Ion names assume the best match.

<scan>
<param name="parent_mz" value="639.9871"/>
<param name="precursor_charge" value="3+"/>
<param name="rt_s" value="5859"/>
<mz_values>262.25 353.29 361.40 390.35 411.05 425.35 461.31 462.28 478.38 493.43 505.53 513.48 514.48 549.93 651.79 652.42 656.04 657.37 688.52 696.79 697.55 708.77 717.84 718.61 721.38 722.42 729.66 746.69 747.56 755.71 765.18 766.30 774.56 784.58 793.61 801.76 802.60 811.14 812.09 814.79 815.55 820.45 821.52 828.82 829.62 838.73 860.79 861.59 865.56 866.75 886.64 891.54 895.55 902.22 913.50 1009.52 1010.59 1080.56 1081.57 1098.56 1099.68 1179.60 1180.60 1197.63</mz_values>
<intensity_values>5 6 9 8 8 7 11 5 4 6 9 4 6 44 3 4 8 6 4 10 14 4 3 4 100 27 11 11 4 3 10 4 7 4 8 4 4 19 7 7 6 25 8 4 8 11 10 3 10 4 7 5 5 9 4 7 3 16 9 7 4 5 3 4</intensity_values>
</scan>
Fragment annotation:
  262.25 y2
  353.29 b3-18
  361.40 y7^2
  390.35 y4
  411.05 y8^2
  461.31 y5
  505.53 b8-18^2
  514.48 b8^2
  549.93 b9^2
  656.04 b11^2
  717.84 y13^2
  721.38 y7
  722.42 y7+i
  729.66 b12^2
  765.18 b13^2
  774.56 y14^2
  793.61 b14^2
  820.45 y8
  821.52 y8+i
  838.73 y15^2
  891.54 y9
  913.50 b7
  1009.52 b8-18
  1010.59 b8-18+i
  1080.56 b9-18
  1081.57 b9-18+i
  1098.56 b9
  1099.68 b9+i
  1179.60 b10-18
  1180.60 b10-18+i
  1197.63 b10
Matches:
  ELQLHYENAVLM(ox)AGADK	confident
Modified residues: oxidation on M12
Chemical formula: C83H132N22O28S
Monoisotopic mass: 1916.9302 Da
Share of listed intensity explained: 65%
Backbone bonds with an ion: 12 of 16
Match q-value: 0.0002
Protein match: Xaa-Pro aminopeptidase (B9G79_11905, A0A1Z3N9S9)
Organism: Bdellovibrio bacteriovorus

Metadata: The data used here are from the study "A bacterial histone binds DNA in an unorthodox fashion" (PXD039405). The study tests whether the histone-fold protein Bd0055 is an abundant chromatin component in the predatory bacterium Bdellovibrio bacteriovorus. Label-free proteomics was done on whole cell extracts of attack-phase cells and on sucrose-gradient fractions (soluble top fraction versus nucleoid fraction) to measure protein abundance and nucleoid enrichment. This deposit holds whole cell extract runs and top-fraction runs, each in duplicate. Experimental condition: organism: Bdellovibrio bacteriovorus; material: cells; extract: sucrose gradient top fraction (soluble cytosolic proteins); method: LTQ Orbitrap Velos, CID, 120 min stepped gradient. Digest: trypsin. Precursors were fragmented using CID. Fragments were measured at unit resolution, so match them within 0.5 m/z.